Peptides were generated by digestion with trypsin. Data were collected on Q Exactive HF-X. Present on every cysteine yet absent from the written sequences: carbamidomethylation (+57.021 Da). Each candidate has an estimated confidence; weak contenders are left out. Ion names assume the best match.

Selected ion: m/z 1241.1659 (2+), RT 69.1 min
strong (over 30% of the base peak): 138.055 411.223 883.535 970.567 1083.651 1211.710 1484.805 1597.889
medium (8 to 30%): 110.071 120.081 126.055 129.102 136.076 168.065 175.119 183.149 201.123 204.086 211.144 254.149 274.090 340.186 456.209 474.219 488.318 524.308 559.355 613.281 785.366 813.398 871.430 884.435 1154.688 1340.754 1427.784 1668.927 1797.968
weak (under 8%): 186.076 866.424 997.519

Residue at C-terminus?
R = arginine.

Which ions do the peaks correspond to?
175.119 [y1]; 488.318 [y4]; 559.355 [y5]; 883.535 [y9]; 970.567 [y10]; 1083.651 [y11]; 1154.688 [y12]; 1211.710 [y13]; 1340.754 [y14]; 1427.784 [y15]; 1484.805 [y16]; 1597.889 [y17]; 1668.927 [y18]; 1797.968 [y19]; 201.123 [b2]; 474.219 [b5]; 813.398 [b8]; 884.435 [b9]; 997.519 [b10]; 254.149 [b3-H2O]; 456.209 [b5-H2O]; 866.424 [b9-H2O]; 183.149 [PL-CO internal]; 211.144 [PL internal]; 340.186 [PLE internal]; 411.223 [PLEA internal]; 524.308 [PLEAL internal]

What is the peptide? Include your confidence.
VTASDPLEALGSEGALSPGGLASLLR (0.99)

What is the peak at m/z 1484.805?
m/z 1484.805 is due to y16, that is, the last 16 residues (GSEGALSPGGLASLLR), charge 1+.

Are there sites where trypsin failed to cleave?
No.